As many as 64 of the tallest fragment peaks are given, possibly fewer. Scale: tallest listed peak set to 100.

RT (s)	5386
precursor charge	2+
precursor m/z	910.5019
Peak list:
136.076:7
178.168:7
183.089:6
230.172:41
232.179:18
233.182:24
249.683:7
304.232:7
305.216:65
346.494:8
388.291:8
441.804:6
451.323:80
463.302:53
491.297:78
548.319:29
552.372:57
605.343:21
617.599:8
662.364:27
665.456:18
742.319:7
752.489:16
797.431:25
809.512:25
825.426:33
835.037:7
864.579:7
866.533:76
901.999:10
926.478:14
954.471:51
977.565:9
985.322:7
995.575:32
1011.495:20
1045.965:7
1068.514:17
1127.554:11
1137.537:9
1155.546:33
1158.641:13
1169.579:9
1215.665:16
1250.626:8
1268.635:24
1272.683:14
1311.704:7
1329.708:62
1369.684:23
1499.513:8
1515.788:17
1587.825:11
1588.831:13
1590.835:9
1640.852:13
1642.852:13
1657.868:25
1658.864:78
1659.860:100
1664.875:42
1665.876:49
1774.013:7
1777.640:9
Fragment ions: 451.323 [y1 +K(tmtpro)], 552.372 [y2 +T], 665.456 [y3 +L], 752.489 [y4 +S], 809.512 [y5 +G], 866.533 [y6 +G], 995.575 [y7 +E], 1158.641 [y8 +Y], 1215.665 [y9 +G], 1272.683 [y10 +G], 1329.708 [y11 +G], 491.297 [b1 +(tmtpro)-W], 548.319 [b2 +G], 605.343 [b3 +G], 662.364 [b4 +G], 825.426 [b5 +Y], 954.471 [b6 +E], 1011.495 [b7 +G], 1068.514 [b8 +G], 1155.546 [b9 +S], 1268.635 [b10 +L], 1369.684 [b11 +T], 977.565 [y7-H2O], 1311.704 [y11-H2O], 1137.537 [b9-H2O], 1250.626 [b10-H2O], 463.302 [a1], 797.431 [a5], 926.478 [a6], 1127.554 [a9], 136.076 [immonium Y], 305.216 [cleaved tag]
Shortlist:
#1 (tmtpro)-WGGGYEGGSLTK(tmtpro) (confidence 0.99)
Modified residues: a TMTpro tag on the N-terminus and a TMTpro tag on K12
Calculated monoisotopic mass: 1818.9761 Da
Precursor error: +7.2 ppm
Matched intensity: 62%
Bond coverage: 11 of 11
Observed mass: 1818.989 Da
Order not shown by the fragments: none

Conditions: Sample from Mus musculus. Conditions of this sample: run type: fraction series; material: hippocampus; fraction: 9. The peptides result from digestion with trypsin. The measurements used Orbitrap Exploris 480 as the mass spectrometer and HCD for fragmentation.